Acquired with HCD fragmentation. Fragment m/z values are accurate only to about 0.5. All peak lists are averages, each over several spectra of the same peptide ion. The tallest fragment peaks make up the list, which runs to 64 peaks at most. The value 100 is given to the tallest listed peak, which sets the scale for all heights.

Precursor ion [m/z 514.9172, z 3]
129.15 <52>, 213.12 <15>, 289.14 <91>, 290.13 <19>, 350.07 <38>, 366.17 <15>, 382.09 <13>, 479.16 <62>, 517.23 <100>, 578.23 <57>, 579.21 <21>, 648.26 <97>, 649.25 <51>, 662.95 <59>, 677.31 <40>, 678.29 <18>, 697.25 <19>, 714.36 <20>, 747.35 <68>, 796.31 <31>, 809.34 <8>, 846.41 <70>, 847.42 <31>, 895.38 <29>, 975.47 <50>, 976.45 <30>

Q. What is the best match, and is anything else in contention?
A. AFPDHEVVMVEGGR
Match probability: 99%
Also possible: -

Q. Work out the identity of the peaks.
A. 289.14: y3 | 517.23: y5 | 648.26: y6 | 649.25: y6 isotope | 662.95: y12^2 | 697.25: b6 | 747.35: y7 | 796.31: b7 | 846.41: y8 | 847.42: y8 isotope | 895.38: b8 | 975.47: y9 | 976.45: y9 isotope

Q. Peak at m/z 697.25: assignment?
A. Assignment for m/z 697.25: b6, i.e. the first 6 residues (AFPDHE), charge 1+.